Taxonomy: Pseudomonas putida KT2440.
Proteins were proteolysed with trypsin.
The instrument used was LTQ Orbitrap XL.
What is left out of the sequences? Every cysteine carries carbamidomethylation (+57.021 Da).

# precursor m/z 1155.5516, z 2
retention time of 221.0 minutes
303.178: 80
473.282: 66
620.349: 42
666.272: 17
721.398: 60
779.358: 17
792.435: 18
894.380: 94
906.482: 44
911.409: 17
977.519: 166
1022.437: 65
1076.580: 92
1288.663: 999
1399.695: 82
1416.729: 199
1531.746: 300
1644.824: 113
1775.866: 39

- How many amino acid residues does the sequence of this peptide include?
  Residues: 22.

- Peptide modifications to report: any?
  Nope.

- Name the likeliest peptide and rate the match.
  FGLGCMLDQPDVANATFGLGAR (99%)

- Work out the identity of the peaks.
  303.178 [y3]; 473.282 [y5]; 620.349 [y6]; 666.272 [b6]; 721.398 [y7]; 779.358 [b7]; 792.435 [y8]; 894.380 [b8]; 906.482 [y9]; 977.519 [y10]; 1022.437 [b9]; 1076.580 [y11]; 1288.663 [y13]; 1399.695 [y14-NH3]; 1416.729 [y14]; 1531.746 [y15]; 1644.824 [y16]; 1775.866 [y17]

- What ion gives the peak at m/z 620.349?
  m/z 620.349 corresponds to y6, i.e. the last 6 residues (FGLGAR), charge 1+.

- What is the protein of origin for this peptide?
  Carboxylesterase (estC, Q88NS7), residues 310 to 331.

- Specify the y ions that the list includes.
  y3, y5, y6, y7, y8, y9, y10, y11, y13, y14, y15, y16 and y17.

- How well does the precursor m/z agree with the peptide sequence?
  Compared with the calculated m/z (1155.5539), the error amounts to -2.0 ppm.